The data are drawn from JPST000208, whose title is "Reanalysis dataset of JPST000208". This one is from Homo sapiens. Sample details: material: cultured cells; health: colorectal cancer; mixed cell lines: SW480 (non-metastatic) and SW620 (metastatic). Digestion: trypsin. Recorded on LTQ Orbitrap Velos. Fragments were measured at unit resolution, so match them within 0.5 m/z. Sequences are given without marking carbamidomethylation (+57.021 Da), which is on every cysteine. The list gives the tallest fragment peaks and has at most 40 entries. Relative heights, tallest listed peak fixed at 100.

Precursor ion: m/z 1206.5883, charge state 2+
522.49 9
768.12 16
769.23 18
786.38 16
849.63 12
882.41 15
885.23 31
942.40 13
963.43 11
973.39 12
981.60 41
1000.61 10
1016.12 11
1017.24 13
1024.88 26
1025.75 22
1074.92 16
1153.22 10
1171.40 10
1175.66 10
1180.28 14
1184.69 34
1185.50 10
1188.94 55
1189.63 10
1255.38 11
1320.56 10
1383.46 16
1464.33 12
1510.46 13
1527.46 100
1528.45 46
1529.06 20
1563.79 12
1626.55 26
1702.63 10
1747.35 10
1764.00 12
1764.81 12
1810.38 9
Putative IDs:
- TYVSPTHVGSGAYGSVCSAIDKR: very high
Modified residues: only the fixed ones
Formula: C103H162N30O35S
Calculated mass: 2411.1540 Da
Bond coverage: 12 of 22
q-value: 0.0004
Organism: Homo sapiens
Annotated peaks:
522.49 9 ?
768.12 16 b7-H2O
769.23 18 ?
786.38 16 b7
849.63 12 ?
882.41 15 y17²⁺
885.23 31 b8
942.40 13 b9
963.43 11 ?
973.39 12 ?
981.60 41 y19²⁺
1000.61 10 ?
1016.12 11 ?
1017.24 13 y9-H2O
1024.88 26 y20²⁺
1025.75 22 ?
1074.92 16 y21²⁺
1153.22 10 ?
1171.40 10 ?
1175.66 10 ?
1180.28 14 ?
1184.69 34 ?
1185.50 10 ?
1188.94 55 ?
1189.63 10 ?
1255.38 11 y11
1320.56 10 b13
1383.46 16 y13
1464.33 12 b15
1510.46 13 ?
1527.46 100 y15
1528.45 46 y15+i
1529.06 20 ?
1563.79 12 b16
1626.55 26 y16
1702.63 10 ?
1747.35 10 ?
1764.00 12 ?
1764.81 12 ?
1810.38 9 ?